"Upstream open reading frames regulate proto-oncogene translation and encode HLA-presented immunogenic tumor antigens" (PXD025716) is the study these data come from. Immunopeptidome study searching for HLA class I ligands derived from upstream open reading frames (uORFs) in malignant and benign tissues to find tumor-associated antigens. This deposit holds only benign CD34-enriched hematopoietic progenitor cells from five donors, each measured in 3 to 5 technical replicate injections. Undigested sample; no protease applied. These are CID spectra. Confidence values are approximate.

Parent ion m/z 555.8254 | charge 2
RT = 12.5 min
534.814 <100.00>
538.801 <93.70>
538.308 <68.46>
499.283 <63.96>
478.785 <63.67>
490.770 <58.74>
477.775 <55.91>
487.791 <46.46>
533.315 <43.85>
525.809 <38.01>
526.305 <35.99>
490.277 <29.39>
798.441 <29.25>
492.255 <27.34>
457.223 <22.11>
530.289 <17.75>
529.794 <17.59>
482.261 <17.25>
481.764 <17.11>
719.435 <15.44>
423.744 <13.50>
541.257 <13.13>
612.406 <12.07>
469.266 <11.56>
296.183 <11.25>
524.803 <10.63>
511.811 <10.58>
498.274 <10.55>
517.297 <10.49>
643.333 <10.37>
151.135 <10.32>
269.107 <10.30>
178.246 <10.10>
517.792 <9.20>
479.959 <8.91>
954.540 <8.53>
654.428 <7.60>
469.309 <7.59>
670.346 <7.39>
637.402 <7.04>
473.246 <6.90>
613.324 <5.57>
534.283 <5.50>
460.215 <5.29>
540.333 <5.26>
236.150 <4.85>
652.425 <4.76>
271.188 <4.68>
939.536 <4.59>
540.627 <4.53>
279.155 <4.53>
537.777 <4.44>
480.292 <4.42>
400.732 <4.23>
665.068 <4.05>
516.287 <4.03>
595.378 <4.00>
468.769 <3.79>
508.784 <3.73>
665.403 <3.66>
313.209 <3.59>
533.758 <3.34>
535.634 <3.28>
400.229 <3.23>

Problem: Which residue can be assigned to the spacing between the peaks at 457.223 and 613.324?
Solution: A difference of 156.101 is observed; it matches arginine (R), residue mass 156.101.

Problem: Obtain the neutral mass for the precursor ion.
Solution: From (m/z − 1.00728) × 2 we get 1109.636 Da.

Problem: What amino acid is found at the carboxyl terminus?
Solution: L/I, that is, leucine or isoleucine.

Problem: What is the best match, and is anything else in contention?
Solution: RRKGRHMGI - 99%

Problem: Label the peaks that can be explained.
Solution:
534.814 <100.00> none
538.801 <93.70> none
538.308 <68.46> none
499.283 <63.96> none
478.785 <63.67> none
490.770 <58.74> none
477.775 <55.91> y8++
487.791 <46.46> none
533.315 <43.85> none
525.809 <38.01> none
526.305 <35.99> none
490.277 <29.39> b8++
798.441 <29.25> y7+
492.255 <27.34> none
457.223 <22.11> y4+
530.289 <17.75> none
529.794 <17.59> none
482.261 <17.25> b8-NH3++ iso1
481.764 <17.11> b8-NH3++
719.435 <15.44> none
423.744 <13.50> none
541.257 <13.13> none
612.406 <12.07> none
469.266 <11.56> y8-NH3++
296.183 <11.25> b2-NH3+
524.803 <10.63> none
511.811 <10.58> none
498.274 <10.55> none
517.297 <10.49> none
643.333 <10.37> none
151.135 <10.32> none
269.107 <10.30> none
178.246 <10.10> none
517.792 <9.20> none
479.959 <8.91> none
954.540 <8.53> y8+
654.428 <7.60> b5+
469.309 <7.59> none
670.346 <7.39> y6+
637.402 <7.04> b5-NH3+
473.246 <6.90> none
613.324 <5.57> y5+
534.283 <5.50> none
460.215 <5.29> none
540.333 <5.26> none
236.150 <4.85> none
652.425 <4.76> none
271.188 <4.68> none
939.536 <4.59> none
540.627 <4.53> none
279.155 <4.53> none
537.777 <4.44> none
480.292 <4.42> none
400.732 <4.23> none
665.068 <4.05> none
516.287 <4.03> none
595.378 <4.00> none
468.769 <3.79> none
508.784 <3.73> none
665.403 <3.66> none
313.209 <3.59> b2+
533.758 <3.34> none
535.634 <3.28> none
400.229 <3.23> none

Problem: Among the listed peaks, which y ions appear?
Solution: y4, y5, y6, y7 and y8.

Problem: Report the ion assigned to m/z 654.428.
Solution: m/z 654.428 is identified as b5+, representing the first 5 residues (RRKGR), charge 1+.